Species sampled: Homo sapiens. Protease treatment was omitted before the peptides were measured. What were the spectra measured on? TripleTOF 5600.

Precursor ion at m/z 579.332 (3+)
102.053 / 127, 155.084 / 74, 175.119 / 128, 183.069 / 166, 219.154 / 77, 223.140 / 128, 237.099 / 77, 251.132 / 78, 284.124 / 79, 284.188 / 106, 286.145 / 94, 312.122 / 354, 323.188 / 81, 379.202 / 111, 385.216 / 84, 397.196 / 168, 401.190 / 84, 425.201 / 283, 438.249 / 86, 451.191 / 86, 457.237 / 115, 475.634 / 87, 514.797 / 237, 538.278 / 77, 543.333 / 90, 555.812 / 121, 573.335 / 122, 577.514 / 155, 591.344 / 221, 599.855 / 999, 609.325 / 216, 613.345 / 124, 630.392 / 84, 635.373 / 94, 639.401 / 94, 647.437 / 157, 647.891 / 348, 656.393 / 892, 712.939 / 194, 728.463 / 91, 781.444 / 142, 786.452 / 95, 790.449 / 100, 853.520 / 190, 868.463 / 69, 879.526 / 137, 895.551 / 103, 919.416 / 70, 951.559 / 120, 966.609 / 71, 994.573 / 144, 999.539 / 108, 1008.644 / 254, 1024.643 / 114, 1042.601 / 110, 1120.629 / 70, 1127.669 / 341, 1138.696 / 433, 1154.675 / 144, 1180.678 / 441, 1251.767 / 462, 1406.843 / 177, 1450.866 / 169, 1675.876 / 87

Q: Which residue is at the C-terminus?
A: R = arginine.

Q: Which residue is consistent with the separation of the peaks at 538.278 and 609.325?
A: Between the peaks lies a gap of 71.047, matching alanine (A), for which the residue mass is 71.037.

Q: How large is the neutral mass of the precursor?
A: 1734.974 Da [(m/z − 1.00728) × 3].

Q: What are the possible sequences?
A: [-17.0265]-QAELLAVIERLGRER (very strong, 99%)

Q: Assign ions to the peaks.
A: {"175.12": "y(1) +R", "630.39": "y(5)", "786.45": "y(6) +R", "514.80": "y(8)^2+ +IE", "1127.67": "y(9) +V", "599.86": "y(10)^2+ +A", "656.39": "y(11)^2+ +L", "712.94": "y(12)^2+ +L", "475.63": "y(12)^3+", "312.12": "b(3) +[-17.0265]-QAE", "425.20": "b(4) +L", "538.28": "b(5) +L", "609.33": "b(6) +A", "781.44": "b(14)^2+", "286.15": "y(2)-H2O", "613.35": "y(5)-NH3", "385.22": "y(6)-NH3^2+", "555.81": "y(9)-NH3^2+", "1180.68": "y(10)-H2O", "591.34": "y(10)-NH3^2+", "647.89": "y(11)-NH3^2+", "1406.84": "y(12)-H2O", "155.08": "a(2)", "284.12": "a(3)", "573.34": "precursor-H2O^3+", "102.05": "immonium E"}